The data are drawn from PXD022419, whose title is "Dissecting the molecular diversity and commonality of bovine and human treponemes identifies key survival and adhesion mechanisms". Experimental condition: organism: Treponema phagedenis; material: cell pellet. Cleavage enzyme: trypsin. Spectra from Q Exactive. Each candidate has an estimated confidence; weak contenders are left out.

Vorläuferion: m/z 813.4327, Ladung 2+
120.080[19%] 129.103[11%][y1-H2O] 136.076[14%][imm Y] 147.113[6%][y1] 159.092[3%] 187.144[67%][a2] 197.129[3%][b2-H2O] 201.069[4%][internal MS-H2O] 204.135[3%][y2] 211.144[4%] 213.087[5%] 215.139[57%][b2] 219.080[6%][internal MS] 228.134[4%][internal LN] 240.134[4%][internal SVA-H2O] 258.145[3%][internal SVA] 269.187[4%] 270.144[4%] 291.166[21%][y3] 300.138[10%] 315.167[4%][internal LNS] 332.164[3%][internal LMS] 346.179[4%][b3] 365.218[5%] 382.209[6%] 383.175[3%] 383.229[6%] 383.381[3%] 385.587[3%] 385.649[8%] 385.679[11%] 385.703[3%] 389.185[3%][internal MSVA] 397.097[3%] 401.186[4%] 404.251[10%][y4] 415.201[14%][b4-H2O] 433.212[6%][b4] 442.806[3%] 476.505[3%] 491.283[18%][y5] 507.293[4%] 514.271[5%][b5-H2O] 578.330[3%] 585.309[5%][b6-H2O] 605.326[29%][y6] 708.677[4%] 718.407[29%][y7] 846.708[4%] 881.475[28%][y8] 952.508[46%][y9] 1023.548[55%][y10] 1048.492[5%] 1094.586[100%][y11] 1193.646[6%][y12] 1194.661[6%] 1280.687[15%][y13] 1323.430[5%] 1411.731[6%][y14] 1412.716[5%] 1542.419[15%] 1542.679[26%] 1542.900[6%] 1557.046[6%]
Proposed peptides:
  TLMSVAAAYLNSLSGK - 99%
Modifications: none
Molecular formula: C71H120N18O23S
Precursor mass error: +0.9 ppm
Explained intensity: 74%
Bond coverage: 14 of 15
Order not fixed by the main ion series: T1-L2